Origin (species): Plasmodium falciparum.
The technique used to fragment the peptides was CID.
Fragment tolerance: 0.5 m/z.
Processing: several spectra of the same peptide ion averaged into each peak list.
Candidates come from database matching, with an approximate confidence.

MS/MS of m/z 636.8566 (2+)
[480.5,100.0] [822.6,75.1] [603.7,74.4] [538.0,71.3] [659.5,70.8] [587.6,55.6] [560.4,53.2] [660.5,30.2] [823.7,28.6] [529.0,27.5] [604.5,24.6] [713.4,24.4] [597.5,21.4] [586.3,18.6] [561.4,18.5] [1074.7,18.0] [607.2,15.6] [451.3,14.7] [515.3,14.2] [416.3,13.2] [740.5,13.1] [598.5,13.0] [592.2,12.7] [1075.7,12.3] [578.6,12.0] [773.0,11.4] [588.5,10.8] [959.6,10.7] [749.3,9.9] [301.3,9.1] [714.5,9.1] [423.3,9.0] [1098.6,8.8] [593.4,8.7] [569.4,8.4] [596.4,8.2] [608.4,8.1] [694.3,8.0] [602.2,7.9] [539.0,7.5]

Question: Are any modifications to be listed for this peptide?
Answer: No, none.

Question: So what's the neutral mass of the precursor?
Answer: Neutral mass: 1271.699 Da; formula: (m/z − 1.00728) × 2.

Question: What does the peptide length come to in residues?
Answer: It contains 11 residues.

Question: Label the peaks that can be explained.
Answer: 416.3 y3 +LKR, 560.4 y5 +GS, 659.5 y6 +V, 822.6 y7 +Y, 959.6 y8 +H, 480.5 y8++, 1074.7 y9 +D, 538.0 y9++, 587.6 y10++ +V, 451.3 b4, 713.4 b6 +YV, 1098.6 b10, 529.0 y9-H2O++, 596.4 b5-H2O, 423.3 a4, 586.3 a5, 561.4 y5 isotope, 660.5 y6 isotope, 714.5 b6 isotope, 823.7 y7 isotope, 1075.7 y9 isotope

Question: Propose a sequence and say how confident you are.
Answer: VVDHYVGSLKR (99%)

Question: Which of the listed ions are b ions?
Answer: b4, b6 and b10.

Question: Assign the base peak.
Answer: m/z 480.5, ion y8++, the last 8 residues (HYVGSLKR), charge 2+.

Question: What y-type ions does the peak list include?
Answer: y3, y5, y6, y7, y8, y9 and y10.

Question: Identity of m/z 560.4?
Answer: Identity of m/z 560.4: y5 - the last 5 residues (GSLKR), charge 1+.